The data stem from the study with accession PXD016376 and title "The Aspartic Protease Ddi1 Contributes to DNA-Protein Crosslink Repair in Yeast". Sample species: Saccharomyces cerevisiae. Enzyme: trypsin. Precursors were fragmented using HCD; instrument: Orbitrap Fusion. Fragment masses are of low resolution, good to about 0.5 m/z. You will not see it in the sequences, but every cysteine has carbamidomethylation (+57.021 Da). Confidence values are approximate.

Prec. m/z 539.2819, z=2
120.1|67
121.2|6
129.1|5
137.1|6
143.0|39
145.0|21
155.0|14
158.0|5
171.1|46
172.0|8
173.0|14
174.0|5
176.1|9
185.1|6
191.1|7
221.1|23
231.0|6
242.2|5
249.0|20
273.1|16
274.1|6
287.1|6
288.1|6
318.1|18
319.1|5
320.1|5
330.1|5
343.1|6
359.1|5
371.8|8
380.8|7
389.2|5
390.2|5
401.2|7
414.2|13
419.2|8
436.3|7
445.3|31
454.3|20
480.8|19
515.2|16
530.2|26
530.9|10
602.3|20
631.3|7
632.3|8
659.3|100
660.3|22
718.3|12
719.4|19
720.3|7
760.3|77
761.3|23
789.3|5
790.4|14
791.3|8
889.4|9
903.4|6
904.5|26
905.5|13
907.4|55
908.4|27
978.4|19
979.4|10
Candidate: VAFTGSTATGR[+10.0083] [high, 99%]
Theoretical neutral mass: 1076.5490 Da; Error: +0.2 ppm; Backbone bonds with an ion: 10 of 10; Organism: Saccharomyces cerevisiae; Neutral mass: 1076.549 Da
Ion assignments:
y7: 659.3
y8: 760.3
immonium F: 120.1
y9: 907.4
b2: 171.1
a2: 143.0
y9-H2O++: 445.3
y9 13C: 908.4
precursor-H2O++: 530.2
y8 13C: 761.3
y7 13C: 660.3
y9++: 454.3
y6: 602.3
y10-H2O++: 480.8
y10: 978.4
b3: 318.1
y5: 515.2
y4: 414.2
y10 13C: 979.4
y9-H2O: 889.4
y8-H2O++: 371.8
b4: 419.2
b4-H2O: 401.2
y8++: 380.8
y3: 343.1
y1: 185.1
y7++: 330.1
y2: 242.2